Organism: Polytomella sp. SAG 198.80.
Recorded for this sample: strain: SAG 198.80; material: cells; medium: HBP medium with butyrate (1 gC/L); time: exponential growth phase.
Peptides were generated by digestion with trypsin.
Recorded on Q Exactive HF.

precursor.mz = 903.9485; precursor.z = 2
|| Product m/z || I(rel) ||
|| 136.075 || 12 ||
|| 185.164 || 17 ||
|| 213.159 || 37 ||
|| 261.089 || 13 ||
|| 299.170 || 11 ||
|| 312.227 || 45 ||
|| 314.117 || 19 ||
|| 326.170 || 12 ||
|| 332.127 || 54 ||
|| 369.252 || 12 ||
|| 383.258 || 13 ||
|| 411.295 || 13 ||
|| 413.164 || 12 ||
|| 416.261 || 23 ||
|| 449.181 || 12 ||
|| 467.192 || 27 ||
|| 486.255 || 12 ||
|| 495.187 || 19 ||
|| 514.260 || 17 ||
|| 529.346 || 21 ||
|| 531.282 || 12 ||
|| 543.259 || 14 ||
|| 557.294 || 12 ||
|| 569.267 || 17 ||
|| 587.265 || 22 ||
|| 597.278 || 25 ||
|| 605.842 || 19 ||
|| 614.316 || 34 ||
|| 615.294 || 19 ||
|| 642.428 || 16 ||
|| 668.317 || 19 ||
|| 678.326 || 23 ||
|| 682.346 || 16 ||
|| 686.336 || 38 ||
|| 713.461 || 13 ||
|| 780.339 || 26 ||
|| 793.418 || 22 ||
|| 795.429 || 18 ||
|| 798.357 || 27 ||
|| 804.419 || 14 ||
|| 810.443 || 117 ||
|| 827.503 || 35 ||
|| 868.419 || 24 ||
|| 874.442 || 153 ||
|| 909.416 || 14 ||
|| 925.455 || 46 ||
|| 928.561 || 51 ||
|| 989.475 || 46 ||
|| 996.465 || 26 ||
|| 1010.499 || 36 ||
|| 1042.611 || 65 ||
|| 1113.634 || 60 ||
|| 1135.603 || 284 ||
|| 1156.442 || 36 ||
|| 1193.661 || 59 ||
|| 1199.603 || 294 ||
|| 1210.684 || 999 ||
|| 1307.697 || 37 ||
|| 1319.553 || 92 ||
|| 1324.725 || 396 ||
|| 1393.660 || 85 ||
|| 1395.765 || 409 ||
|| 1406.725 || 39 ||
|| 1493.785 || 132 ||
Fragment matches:
ion	m/z
y11	1199.603
y11-CH4SO	1135.603
y8	874.442
y8-CH4SO	810.443
b3	332.127
y9	989.475
a4	467.192
y6	678.326
b4	495.187
b3-H2O	314.117
y5-NH3	514.260
y10-NH3^2+	543.259
b2	261.089
immonium Y	136.075
y5	531.282
Suggested sequence: EMAYIPLDPVM[Oxidation]QAQGK [0.40] or something else [0.60]
Measured neutral mass: 1805.882 Da